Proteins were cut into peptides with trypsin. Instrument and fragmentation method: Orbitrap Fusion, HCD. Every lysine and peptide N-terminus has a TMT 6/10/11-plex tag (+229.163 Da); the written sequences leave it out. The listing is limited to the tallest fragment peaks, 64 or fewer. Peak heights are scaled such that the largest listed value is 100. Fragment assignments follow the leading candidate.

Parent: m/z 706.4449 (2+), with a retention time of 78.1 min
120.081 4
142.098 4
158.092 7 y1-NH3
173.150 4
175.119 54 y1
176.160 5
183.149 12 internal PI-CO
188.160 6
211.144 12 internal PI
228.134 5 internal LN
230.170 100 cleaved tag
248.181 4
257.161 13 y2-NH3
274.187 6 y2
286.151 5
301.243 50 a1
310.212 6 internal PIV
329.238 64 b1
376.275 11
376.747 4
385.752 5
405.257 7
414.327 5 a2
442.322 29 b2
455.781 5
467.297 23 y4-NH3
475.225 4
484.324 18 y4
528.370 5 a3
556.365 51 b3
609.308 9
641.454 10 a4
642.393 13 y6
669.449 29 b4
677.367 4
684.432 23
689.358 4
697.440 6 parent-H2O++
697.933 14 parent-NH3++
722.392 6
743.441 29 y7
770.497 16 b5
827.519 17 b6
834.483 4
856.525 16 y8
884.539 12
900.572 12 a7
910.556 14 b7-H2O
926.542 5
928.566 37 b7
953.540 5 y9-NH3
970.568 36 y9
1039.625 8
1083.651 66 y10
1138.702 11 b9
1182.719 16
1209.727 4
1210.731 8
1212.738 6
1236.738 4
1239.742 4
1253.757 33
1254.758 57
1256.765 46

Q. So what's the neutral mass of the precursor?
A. It comes to 1410.875 Da, via (m/z − 1.00728) × 2.

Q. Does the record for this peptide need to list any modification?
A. No reportable modification.

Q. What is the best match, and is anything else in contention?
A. VLNITGTPIVR, probability 99%

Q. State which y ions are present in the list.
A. y1, y2, y4, y6, y7, y8, y9 and y10.